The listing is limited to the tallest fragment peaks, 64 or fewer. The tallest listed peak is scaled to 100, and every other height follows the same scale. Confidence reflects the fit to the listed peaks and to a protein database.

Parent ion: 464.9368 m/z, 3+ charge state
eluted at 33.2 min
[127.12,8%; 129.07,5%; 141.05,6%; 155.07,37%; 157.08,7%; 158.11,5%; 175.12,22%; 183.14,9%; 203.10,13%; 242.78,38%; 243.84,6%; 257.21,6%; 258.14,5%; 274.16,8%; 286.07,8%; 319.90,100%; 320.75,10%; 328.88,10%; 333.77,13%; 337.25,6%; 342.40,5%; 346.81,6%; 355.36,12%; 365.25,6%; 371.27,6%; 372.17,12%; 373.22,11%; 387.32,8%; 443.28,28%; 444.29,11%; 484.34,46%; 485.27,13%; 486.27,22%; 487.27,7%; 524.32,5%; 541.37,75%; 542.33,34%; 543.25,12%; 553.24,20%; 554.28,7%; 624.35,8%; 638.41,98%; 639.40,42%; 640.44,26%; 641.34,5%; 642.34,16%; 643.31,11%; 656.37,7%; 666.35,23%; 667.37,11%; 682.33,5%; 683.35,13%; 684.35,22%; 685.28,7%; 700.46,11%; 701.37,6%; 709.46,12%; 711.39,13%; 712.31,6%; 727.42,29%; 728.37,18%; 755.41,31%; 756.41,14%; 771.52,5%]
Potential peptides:
1) ITRDPTAPGPIVR 0.99
Formula: C61H105N19O18
Matched intensity: 62%
Cleavages seen: 9 of 12
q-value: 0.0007
Order taken from the database: I1-R3, P5-T6
Annotation: 157.08 is y1-H2O | 175.12 is y1 | 242.78 is y4 2+ | 257.21 is y2-NH3 | 274.16 is y2 | 319.90 is y6 2+ | 333.77 is b6-H2O 2+ | 355.36 is y7 2+ | 371.27 is b3 | 387.32 is y3 | 484.34 is y4 | 485.27 is y4 iso1 | 486.27 is b4 | 487.27 is b4 iso1 | 524.32 is y5-NH3 | 541.37 is y5 | 542.33 is y5 iso1 | 638.41 is y6 | 639.40 is y6 iso1 | 666.35 is b6-H2O | 667.37 is b6-H2O iso1 | 684.35 is b6 | 685.28 is b6 iso1 | 709.46 is y7 | 755.41 is b7 | 756.41 is b7 iso1

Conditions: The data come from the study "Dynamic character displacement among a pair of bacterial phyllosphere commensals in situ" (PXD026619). Organisms in this study: Rhizobium sp. Leaf68 and Sphingomonas sp. Leaf257. The digestion used trypsin. How were the spectra acquired? On Orbitrap Fusion, using HCD. Fragment m/z values are accurate only to about 0.5.